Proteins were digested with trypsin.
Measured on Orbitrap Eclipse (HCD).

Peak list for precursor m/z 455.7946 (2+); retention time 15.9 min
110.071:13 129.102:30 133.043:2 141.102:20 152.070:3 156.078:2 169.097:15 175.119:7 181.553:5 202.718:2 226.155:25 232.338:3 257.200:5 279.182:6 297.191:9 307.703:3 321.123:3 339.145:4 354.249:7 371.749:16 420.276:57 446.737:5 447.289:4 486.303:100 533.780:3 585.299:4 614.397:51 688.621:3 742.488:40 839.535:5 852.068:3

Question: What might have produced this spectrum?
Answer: APKKPLTR
How sure: firm
Other candidates: none

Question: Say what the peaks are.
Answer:
  141.102 a2
  169.097 b2
  175.119 y1
  226.155 int(PK)
  279.182 b3-H2O
  297.191 b3
  307.703 y5^2+
  354.249 int(PKK)
  371.749 y6^2+
  420.276 y7^2+
  486.303 y4
  614.397 y5
  742.488 y6

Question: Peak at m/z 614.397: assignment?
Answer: The signal at m/z 614.397 is annotated y5: the last 5 residues (KPLTR), charge 1+.

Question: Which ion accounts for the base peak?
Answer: m/z 486.303 is identified as y4, representing the last 4 residues (PLTR), charge 1+.